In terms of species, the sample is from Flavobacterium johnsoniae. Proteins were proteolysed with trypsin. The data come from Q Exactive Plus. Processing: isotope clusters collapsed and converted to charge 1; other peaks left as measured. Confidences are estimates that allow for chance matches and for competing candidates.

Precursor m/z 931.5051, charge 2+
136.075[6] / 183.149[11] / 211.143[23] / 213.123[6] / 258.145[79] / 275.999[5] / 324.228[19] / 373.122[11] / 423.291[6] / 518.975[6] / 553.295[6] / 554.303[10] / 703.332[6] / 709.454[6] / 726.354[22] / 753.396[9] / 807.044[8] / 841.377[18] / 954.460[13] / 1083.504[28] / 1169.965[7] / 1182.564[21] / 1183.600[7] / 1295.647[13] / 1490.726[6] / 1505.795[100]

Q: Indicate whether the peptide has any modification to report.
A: None.

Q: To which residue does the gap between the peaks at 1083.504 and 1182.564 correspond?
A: Gap: 99.060 | Match: valine (V) | Residue mass: 99.068

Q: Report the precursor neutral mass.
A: Applying (m/z − 1.00728) × 2 yields 1860.996 Da.

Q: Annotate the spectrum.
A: y5 at 554.303 | y7 at 726.354 | y8 at 841.377 | y9 at 954.460 | y10 at 1083.504 | y11 at 1182.564 | y12 at 1295.647 | y14 at 1505.795 | y14^2 at 753.396 | b3 at 258.145 | internal PI-CO at 183.149 | internal PI at 211.143 | internal PIL at 324.228

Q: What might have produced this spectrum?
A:
1. TGVVPILVELDGDVNGHK (prob. 99%)

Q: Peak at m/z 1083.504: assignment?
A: It is y10 at m/z 1083.504: the last 10 residues (ELDGDVNGHK), charge 1+.

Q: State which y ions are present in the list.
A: y5, y7, y8, y9, y10, y11, y12 and y14.